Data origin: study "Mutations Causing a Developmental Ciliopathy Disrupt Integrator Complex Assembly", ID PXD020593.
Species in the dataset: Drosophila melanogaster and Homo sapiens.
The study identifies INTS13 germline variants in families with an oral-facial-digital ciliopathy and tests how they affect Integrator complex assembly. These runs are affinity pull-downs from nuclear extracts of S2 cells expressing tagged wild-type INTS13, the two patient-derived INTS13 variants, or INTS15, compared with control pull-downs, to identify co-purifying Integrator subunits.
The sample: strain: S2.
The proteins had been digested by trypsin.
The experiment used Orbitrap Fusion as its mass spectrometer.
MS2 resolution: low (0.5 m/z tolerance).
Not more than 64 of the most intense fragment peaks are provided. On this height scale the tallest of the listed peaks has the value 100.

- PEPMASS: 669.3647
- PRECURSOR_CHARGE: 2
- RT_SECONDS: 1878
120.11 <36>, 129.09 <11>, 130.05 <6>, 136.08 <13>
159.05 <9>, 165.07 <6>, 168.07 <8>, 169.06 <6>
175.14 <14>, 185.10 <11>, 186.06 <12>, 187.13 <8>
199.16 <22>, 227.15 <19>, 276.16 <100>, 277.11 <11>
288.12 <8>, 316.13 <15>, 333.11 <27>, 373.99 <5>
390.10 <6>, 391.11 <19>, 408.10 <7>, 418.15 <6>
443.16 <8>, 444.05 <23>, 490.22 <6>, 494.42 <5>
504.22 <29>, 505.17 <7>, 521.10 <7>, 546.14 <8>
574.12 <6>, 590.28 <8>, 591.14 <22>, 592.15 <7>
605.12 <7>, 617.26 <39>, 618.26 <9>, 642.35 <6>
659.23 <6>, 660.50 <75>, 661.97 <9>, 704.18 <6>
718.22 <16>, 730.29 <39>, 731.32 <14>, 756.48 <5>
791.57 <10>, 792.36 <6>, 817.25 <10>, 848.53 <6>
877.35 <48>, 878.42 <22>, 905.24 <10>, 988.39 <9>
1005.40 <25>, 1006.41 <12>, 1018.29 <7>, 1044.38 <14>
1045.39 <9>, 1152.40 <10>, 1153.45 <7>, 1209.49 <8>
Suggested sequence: QGFQFLLLDTR, 0.99
Modified residues: none
Monoisotopic mass: 1336.7139 Da
Error: +0.7 ppm
Explained intensity: 72%
Annotated peaks: 175.14 -> y1, 276.16 -> y2, 391.11 -> y3, 504.22 -> y4, 617.26 -> y5, 730.29 -> y6, 877.35 -> y7, 1005.40 -> y8, 1152.40 -> y9, 1209.49 -> y10, 186.06 -> b2, 333.11 -> b3, 373.99 -> y3-NH3, 988.39 -> y8-NH3, 168.07 -> b2-H2O, 316.13 -> b3-NH3, 443.16 -> b4-H2O, 444.05 -> b4-NH3, 590.28 -> b5-H2O, 591.14 -> b5-NH3, 704.18 -> b6-NH3, 817.25 -> b7-NH3, 1044.38 -> b9-H2O, 660.50 -> precursor-H2O++, 120.11 -> immonium F, 505.17 -> y4 13C, 592.15 -> b5-NH3 13C, 618.26 -> y5 13C, 731.32 -> y6 13C, 878.42 -> y7 13C, 1006.41 -> y8 13C, 1045.39 -> b9-H2O 13C, 1153.45 -> y9 13C